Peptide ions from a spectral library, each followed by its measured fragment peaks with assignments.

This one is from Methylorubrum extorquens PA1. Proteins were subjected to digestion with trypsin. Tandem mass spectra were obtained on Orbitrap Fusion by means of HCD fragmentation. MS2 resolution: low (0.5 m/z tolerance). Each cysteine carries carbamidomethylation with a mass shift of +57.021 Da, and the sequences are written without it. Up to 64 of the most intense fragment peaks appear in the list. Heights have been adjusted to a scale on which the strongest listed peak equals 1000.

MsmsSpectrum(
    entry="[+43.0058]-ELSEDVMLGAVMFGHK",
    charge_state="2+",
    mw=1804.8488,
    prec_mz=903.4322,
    peaks={
    129.18: (106, "y1-H2O"),
    136.05: 91,
    173.09: (471, "b1"),
    199.24: 123,
    201.14: 147,
    227.14: 94,
    284.24: (92, "y2"),
    286.14: (273, "b2"),
    332.10: 310,
    341.19: (235, "y3"),
    345.14: (120, "a3"),
    355.19: (275, "b3-H2O"),
    373.10: (163, "b3"),
    440.19: 89,
    445.19: 538,
    446.31: 90,
    477.23: 97,
    484.16: (136, "b4-H2O"),
    488.30: (195, "y4"),
    544.32: 142,
    560.25: 91,
    595.85: 214,
    599.30: (182, "b5-H2O"),
    606.02: 172,
    611.84: 186,
    617.34: (597, "b5"),
    618.26: (151, "b5 iso1"),
    619.30: (292, "y5"),
    620.79: 164,
    655.17: 210,
    686.47: 94,
    699.40: 106,
    700.52: 92,
    708.72: 190,
    711.47: 101,
    716.32: (299, "b6"),
    717.39: 115,
    718.45: (208, "y6"),
    789.49: (177, "y7"),
    792.06: 105,
    793.60: 114,
    804.82: 90,
    817.58: (175, "y15^2"),
    820.63: 99,
    826.89: 145,
    828.71: 116,
    846.47: (1000, "y8"),
    847.39: 343,
    871.13: 106,
    873.33: 178,
    876.10: 128,
    879.29: 109,
    884.57: 91,
    894.81: 125,
    912.72: 110,
    959.60: (384, "y9"),
    960.64: (143, "y9 iso1"),
    1027.17: 105,
    1090.70: (789, "y10"),
    1091.59: (115, "y10 iso1"),
    1172.25: 129,
    1189.45: 90,
    1304.72: (89, "y12"),
    1520.84: (107, "y14")
}
)
How sure: fairly high, 90%